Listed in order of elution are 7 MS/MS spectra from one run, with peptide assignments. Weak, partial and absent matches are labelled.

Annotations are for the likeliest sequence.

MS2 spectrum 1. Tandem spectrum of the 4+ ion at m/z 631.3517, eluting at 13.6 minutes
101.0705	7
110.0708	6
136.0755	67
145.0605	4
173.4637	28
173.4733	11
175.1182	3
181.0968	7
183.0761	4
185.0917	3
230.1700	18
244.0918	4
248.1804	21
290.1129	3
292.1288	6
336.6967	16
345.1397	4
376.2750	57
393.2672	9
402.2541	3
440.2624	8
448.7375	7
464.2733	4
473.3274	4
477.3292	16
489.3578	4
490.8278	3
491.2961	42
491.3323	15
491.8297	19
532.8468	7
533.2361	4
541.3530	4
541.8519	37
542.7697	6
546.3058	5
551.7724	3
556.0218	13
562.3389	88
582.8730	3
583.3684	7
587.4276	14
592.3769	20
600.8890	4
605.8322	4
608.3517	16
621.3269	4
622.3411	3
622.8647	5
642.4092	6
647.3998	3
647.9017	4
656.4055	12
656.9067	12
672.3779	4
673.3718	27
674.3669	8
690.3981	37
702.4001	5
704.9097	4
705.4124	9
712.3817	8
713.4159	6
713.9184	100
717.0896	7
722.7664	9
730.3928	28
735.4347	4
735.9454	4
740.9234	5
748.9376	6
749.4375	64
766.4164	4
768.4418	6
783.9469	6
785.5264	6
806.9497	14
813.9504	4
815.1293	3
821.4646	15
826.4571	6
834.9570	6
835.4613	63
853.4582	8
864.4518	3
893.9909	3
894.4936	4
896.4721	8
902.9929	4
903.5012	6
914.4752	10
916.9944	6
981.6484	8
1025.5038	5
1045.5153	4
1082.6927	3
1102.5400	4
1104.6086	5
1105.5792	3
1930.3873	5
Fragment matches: y1 = 376.2750, y3 = 562.3389, y4 = 690.3981, y5 = 853.4582, y7 = 1025.5038, b1 = 587.4276, b3 = 785.5264, b3++ = 393.2672, b5 = 981.6484, b5++ = 491.3323, b6 = 1082.6927, b6++ = 541.8519, b7++ = 592.3769, b8++ = 656.4055, b9++ = 713.9184, b10++ = 749.4375, b11++ = 806.9497, b12++ = 835.4613, b13++ = 916.9944, y4-NH3 = 673.3718, y4-H2O++ = 336.6967, b6-H2O++ = 532.8468, b7-H2O++ = 583.3684, b8-H2O++ = 647.3998, b9-H2O++ = 704.9097, b10-NH3++ = 740.9234, b12-H2O++ = 826.4571, internal QD = 244.0918, internal YQ = 292.1288, internal TQD = 345.1397, imm. Q = 101.0705, imm. Y = 136.0755, intact tag = 230.1700, b8-H2O++ M+1 = 647.9017, b8++ M+1 = 656.9067
Leading candidate: (+229.16)-K(+229.16)PTPVTTQDAN(+0.98)GYQADK(+229.16), probable, 90%
Protein: Putative Ap-1-like transcription factor (CTHT_0041340, G0SA83) | Protein positions: 265-281

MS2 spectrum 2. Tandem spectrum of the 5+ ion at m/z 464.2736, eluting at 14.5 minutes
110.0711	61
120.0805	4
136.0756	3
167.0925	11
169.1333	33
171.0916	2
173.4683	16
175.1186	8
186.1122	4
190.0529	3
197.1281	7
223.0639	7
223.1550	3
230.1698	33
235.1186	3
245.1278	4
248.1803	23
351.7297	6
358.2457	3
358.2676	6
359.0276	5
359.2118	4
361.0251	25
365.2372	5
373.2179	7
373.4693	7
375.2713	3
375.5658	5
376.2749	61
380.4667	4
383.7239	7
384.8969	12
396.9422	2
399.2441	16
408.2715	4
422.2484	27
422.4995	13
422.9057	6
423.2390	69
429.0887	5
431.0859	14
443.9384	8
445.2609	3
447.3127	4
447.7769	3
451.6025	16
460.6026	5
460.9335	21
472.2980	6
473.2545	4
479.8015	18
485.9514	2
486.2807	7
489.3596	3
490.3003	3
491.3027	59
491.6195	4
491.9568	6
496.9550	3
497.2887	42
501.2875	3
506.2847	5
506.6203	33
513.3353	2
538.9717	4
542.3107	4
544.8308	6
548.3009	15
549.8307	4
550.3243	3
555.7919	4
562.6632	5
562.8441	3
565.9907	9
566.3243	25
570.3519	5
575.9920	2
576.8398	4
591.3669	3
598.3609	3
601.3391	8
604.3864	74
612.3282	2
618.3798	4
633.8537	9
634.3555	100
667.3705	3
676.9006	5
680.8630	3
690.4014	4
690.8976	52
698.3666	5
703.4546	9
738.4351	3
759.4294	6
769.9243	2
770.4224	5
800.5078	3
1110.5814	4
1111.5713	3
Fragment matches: y1 = 376.2749, y2 = 491.3027, y3 = 604.3864, y4 = 703.4546, y5 = 800.5078, b1 = 359.2118, b2 = 472.2980, b3 = 601.3391, b4++ = 479.8015, b5++ = 576.8398, b5+++ = 384.8969, b6++ = 634.3555, b6+++ = 423.2390, b7++ = 690.8976, b7+++ = 460.9335, b8++ = 759.4294, b8+++ = 506.6203, b9+++ = 538.9717, y1-H2O = 358.2676, internal PV-CO = 169.1333, internal PV = 197.1281, internal HP = 235.1186, internal K(+229.16)H(+57.02)D = 667.3705, imm. H = 110.0711, intact tag = 230.1698
Leading candidate: (+229.16)-EIEK(+229.16)H(+57.02)DIHPVIDK(+229.16), favoured, 70%

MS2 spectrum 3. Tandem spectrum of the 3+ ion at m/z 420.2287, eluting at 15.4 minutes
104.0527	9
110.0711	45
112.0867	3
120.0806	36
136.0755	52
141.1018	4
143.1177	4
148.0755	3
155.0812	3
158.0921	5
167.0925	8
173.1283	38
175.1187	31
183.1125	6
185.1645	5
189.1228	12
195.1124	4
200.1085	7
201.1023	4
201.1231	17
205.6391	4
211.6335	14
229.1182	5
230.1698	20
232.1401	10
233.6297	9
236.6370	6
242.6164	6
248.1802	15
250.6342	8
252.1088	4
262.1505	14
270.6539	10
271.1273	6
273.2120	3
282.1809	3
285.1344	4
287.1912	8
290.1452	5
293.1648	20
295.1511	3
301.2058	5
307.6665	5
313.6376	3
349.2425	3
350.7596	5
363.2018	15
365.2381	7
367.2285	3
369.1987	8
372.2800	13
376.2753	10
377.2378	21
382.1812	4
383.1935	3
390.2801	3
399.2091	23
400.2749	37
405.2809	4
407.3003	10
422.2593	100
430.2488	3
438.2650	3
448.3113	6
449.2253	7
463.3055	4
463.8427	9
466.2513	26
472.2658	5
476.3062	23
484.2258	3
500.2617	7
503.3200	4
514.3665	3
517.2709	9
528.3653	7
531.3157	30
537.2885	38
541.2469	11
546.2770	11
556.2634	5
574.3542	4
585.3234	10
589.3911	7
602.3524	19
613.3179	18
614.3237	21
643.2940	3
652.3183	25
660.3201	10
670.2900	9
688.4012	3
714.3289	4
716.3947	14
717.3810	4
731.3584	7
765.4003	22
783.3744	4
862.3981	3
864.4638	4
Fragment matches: y1 = 175.1187, y2 = 290.1452, y3 = 484.2258, y3++ = 242.6164, y4 = 541.2469, y4++ = 271.1273, y5 = 670.2900, y6 = 783.3744, b1 = 377.2378, b2 = 476.3062, b3 = 589.3911, y1-NH3 = 158.0921, a1 = 349.2425, a2 = 448.3113, imm. H = 110.0711, imm. R-NH3 = 112.0867, imm. F = 120.0806, intact tag = 230.1698
Leading candidate: (+229.16)-FVLEGH(+57.02)DR, favoured, 75%

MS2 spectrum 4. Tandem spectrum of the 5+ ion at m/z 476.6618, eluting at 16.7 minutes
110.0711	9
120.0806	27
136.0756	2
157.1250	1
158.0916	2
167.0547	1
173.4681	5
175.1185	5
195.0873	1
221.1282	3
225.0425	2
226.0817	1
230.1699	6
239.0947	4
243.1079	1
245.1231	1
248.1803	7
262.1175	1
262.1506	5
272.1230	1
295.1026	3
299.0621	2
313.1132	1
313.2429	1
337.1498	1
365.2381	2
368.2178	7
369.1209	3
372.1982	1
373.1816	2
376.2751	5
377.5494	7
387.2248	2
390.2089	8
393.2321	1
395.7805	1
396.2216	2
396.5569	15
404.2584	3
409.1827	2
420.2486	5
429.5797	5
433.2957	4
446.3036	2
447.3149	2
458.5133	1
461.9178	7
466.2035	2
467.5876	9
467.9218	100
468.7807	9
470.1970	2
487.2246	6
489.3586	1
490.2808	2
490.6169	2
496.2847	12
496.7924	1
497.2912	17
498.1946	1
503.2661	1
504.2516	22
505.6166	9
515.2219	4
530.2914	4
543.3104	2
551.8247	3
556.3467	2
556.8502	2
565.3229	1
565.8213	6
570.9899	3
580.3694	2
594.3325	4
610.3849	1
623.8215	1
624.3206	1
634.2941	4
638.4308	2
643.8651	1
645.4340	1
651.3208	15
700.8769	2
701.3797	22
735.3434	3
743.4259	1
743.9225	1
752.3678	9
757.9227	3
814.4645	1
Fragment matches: y1 = 175.1185, y2 = 262.1506, y3 = 390.2089, y4 = 504.2516, y5 = 651.3208, y6 = 752.3678, b3++ = 468.7807, b4++ = 497.2912, b5++ = 565.8213, b5+++ = 377.5494, b6++ = 594.3325, b6+++ = 396.5569, b7++ = 643.8651, b7+++ = 429.5797, b8++ = 701.3797, b8+++ = 467.9218, b9++ = 757.9227, b9+++ = 505.6166, b10++ = 814.4645, b10+++ = 543.3104, y1-NH3 = 158.0916, y2-NH3 = 245.1231, y3-H2O = 372.1982, y3-NH3 = 373.1816, y4-NH3 = 487.2246, y5-NH3 = 634.2941, y6-NH3 = 735.3434, internal GH = 195.0873, internal NQ = 243.1079, internal FN = 262.1175, internal GVD = 272.1230, internal HGVD = 409.1827, imm. H = 110.0711, imm. F = 120.0806, imm. Y = 136.0756, intact tag = 230.1699
Leading candidate: (+229.16)-K(+229.16)YE(+57.02)GHGVDILTFNQSR, uncertain, 50%; or (+229.16)-K(+229.16)YEGH(+57.02)GVDILTFNQSR, outside chance, 20%

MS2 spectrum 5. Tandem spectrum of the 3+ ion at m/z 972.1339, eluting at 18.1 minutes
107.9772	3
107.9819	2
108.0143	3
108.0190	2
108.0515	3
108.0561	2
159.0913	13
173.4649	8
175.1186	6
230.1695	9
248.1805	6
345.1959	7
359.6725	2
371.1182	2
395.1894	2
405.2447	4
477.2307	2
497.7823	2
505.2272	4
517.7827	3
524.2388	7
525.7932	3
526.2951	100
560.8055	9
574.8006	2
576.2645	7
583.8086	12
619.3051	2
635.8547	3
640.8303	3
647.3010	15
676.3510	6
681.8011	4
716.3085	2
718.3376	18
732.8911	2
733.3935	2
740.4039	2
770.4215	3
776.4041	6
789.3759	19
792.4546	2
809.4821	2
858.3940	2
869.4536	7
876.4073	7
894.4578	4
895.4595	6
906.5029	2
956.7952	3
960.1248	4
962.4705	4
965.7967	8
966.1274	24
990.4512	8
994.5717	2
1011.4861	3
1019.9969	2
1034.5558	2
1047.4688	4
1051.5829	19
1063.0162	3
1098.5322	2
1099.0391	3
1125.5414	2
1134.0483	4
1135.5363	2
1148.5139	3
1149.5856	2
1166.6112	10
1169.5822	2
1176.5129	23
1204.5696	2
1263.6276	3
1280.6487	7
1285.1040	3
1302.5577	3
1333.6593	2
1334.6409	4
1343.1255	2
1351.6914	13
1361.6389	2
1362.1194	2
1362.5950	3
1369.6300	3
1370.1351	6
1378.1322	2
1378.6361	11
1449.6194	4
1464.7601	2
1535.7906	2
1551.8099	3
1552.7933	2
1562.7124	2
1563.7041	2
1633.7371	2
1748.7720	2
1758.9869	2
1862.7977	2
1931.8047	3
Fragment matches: y1 = 175.1186, y4 = 809.4821, y4++ = 405.2447, y6++ = 497.7823, y7 = 1051.5829, y7++ = 526.2951, y8 = 1166.6112, y8++ = 583.8086, y9 = 1280.6487, y9++ = 640.8303, y10 = 1351.6914, y10++ = 676.3510, y11 = 1464.7601, y11++ = 732.8911, y12 = 1551.8099, y12++ = 776.4041, y13++ = 869.4536, y15++ = 962.4705, y17++ = 1063.0162, y18++ = 1098.5322, y19++ = 1134.0483, y22++ = 1285.1040, b1 = 345.1959, b2 = 505.2272, b3 = 576.2645, b4 = 647.3010, b5 = 718.3376, b6 = 789.3759, b7 = 876.4073, b8 = 990.4512, b9 = 1047.4688, b10 = 1176.5129, b11 = 1362.5950, b12 = 1449.6194, b13 = 1562.7124, b14 = 1633.7371, b22++ = 1370.1351, y4-NH3 = 792.4546, y5-NH3 = 906.5029, y7-NH3 = 1034.5558, y7-NH3++ = 517.7827, y8-NH3 = 1149.5856, y9-NH3 = 1263.6276, y19-NH3++ = 1125.5414, b7-H2O = 858.3940, b22-NH3++ = 1361.6389, a2 = 477.2307, a4 = 619.3051, a10 = 1148.5139, parent-H2O+++ = 965.7967, parent-NH3+++ = 966.1274, imm. W = 159.0913, intact tag = 230.1695, y11++ M+1 = 733.3935, y18++ M+1 = 1099.0391, b13 M+1 = 1563.7041
Leading candidate: (+229.16)-DC(+57.02)AAAASNGEWSIANN(+0.98)GANNYK(+229.16)R via the M+1 peak, probable, 90%
Protein: Glucanase (CTHT_0050750, G0SD43) | Protein positions: 206-228

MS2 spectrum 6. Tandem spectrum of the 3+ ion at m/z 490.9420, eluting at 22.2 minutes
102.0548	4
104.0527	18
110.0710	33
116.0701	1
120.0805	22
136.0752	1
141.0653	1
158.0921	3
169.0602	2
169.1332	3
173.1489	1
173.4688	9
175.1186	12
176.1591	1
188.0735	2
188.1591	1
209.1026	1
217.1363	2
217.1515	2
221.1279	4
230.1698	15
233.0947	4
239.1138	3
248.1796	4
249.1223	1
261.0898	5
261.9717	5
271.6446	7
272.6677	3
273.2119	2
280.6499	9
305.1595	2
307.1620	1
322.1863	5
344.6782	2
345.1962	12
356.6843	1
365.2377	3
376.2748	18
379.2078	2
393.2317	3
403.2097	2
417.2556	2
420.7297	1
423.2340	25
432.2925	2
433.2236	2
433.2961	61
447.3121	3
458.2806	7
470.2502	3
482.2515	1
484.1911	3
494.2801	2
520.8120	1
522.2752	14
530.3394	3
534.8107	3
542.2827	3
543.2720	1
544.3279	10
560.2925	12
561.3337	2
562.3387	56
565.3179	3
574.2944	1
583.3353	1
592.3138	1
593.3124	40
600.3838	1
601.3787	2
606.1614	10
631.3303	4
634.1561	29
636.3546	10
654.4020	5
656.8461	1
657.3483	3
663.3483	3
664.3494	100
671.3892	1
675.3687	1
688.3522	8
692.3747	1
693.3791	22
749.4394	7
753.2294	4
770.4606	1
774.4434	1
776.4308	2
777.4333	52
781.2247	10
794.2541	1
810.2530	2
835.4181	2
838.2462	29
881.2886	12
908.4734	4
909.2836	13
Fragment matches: y1 = 376.2748, y2 = 433.2961, y2++ = 217.1515, y3 = 562.3387, y4 = 693.3791, b1 = 393.2317, b2 = 522.2752, b3 = 593.3124, b4 = 664.3494, b5 = 777.4333, b6 = 908.4734, y3-H2O = 544.3279, y3-H2O++ = 272.6677, y4-H2O = 675.3687, a1 = 365.2377, a2 = 494.2801, a3 = 565.3179, a4 = 636.3546, a5 = 749.4394, internal ME-CO = 233.0947, internal ME = 261.0898, imm. E = 102.0548, imm. M = 104.0527, imm. Y = 136.0752, intact tag = 230.1698
Leading candidate: (+229.16)-YEAALMEGK(+229.16) via the M+1 peak, secure, 99%
Protein: GPN-loop GTPase (CTHT_0035930, G0S728) | Protein positions: 343-351

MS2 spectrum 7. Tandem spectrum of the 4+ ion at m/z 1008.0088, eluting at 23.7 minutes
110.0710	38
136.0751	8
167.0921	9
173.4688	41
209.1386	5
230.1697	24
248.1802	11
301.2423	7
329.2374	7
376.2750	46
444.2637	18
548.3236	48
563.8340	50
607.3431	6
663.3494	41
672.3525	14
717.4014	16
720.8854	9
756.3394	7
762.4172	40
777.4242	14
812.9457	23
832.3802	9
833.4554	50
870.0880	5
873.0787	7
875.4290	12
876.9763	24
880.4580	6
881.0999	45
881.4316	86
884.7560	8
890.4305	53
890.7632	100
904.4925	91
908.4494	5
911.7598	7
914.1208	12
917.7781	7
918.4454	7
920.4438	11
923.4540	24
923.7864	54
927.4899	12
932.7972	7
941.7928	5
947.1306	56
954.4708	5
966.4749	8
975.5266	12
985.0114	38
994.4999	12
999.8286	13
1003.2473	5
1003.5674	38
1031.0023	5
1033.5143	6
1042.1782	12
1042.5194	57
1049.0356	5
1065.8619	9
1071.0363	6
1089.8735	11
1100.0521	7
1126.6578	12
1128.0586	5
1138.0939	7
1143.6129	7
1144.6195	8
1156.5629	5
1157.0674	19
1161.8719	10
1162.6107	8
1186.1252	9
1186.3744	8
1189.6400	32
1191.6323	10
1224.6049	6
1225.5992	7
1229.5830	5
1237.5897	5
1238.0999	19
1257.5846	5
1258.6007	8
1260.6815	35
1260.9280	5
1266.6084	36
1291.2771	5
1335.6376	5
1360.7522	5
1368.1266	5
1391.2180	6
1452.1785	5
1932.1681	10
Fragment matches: y1 = 376.2750, y3 = 548.3236, y4 = 663.3494, y5 = 762.4172, y6 = 833.4554, y7 = 904.4925, y8 = 1003.5674, y9 = 1189.6400, y10 = 1260.6815, b1 = 329.2374, b2 = 444.2637, b4 = 672.3525, b6 = 1126.6578, b6++ = 563.8340, b9++ = 720.8854, b10++ = 777.4242, b11++ = 812.9457, b12++ = 876.9763, b13++ = 927.4899, b14++ = 985.0114, b15-NH3++ = 1033.5143, a1 = 301.2423, parent-NH3++++ = 1003.2473, imm. H = 110.0710, imm. Y = 136.0751, intact tag = 230.1697
Leading candidate: (+229.16)-VDNNPK(+229.16)PGC(+57.02)IAQTDNGGGGYGHVAWVAAVN(+0.98)GDK(+229.16) via the M+2 peak, probable, 90%
Protein: N-acetylmuramoyl-L-alanine amidase (CTHT_0004320, G0RZV3) | Protein positions: 174-206

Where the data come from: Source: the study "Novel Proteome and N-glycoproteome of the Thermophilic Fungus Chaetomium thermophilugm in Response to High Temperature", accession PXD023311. Sampled organism(s): Thermochaetoides thermophila. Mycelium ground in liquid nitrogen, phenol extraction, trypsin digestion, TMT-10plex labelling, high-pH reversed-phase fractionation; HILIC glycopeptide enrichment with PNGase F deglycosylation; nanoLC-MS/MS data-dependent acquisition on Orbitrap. Conditions of this sample: strain: CGMCC 3.17990; material: mycelium; medium: CCM medium; time: 3 days growth; temperature: 30, 50 and 55 °C mixed in one TMT set; fraction: 15. The digest was prepared with trypsin. Instrument used: Q Exactive Plus. Fragmentation used: HCD.